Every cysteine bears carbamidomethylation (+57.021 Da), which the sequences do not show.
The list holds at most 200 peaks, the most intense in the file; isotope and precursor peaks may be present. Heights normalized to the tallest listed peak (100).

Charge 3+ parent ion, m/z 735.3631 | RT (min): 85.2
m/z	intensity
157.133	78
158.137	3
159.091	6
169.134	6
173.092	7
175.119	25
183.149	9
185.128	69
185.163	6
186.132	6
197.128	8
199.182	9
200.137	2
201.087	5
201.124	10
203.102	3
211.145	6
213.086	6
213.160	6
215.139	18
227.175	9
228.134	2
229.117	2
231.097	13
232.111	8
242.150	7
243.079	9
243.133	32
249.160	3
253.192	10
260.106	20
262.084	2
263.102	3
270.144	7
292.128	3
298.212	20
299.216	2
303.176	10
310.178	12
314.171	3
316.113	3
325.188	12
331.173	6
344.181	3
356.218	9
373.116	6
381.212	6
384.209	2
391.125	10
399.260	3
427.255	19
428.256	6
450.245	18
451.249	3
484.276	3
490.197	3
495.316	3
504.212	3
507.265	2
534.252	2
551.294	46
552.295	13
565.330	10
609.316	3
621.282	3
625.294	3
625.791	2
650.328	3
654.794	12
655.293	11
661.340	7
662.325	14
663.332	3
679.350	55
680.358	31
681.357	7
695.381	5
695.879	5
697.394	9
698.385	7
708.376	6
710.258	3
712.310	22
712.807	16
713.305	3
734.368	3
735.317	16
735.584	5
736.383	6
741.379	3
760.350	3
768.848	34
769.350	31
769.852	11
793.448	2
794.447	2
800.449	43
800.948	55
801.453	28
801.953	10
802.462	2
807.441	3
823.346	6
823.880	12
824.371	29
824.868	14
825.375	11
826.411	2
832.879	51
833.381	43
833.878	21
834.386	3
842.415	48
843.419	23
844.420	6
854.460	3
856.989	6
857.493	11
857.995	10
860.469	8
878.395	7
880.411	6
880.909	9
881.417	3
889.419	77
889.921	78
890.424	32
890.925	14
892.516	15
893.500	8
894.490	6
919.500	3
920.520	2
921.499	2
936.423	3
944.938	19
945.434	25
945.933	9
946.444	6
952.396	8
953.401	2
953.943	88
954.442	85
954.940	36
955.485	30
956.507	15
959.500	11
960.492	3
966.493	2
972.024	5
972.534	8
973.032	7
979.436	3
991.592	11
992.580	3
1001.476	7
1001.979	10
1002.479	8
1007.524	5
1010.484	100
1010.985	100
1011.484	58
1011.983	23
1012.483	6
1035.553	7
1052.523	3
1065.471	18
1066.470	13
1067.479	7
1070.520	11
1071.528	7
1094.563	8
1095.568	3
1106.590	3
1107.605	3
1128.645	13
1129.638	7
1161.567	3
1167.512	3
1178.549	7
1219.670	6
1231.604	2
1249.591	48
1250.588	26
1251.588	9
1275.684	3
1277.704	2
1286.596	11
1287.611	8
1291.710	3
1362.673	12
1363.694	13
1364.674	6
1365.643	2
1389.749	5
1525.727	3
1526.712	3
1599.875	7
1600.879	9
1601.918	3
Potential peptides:
1) QTKSELVSSSSDLHAEVGSSR	90%
Elemental formula: C89H150N28O37
Mass error: -1.9 ppm
Labelled peaks:
175.119,y1
213.086,b2-NH3
331.173,y3-H2O
344.181,b6++
625.294,b12++
625.791,b12++ iso1
741.379,b14-H2O++
842.415,y8
843.419,y8 iso1
844.420,y8 iso2
880.411,y17++
880.909,y17++ iso1
881.417,y17++ iso2
955.485,y9
960.492,b9
1052.523,y10-H2O
1070.520,y10
1071.528,y10 iso1
1249.591,b12
1250.588,b12 iso1
1251.588,b12 iso2
1362.673,b13

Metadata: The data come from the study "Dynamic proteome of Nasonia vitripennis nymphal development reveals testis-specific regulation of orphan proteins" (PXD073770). Sample: Nasonia vitripennis. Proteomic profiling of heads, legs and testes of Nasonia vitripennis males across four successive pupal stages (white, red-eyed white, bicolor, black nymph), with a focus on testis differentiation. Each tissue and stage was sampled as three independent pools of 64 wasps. Enzymatic digestion was performed using trypsin. The instrument was Q Exactive HF.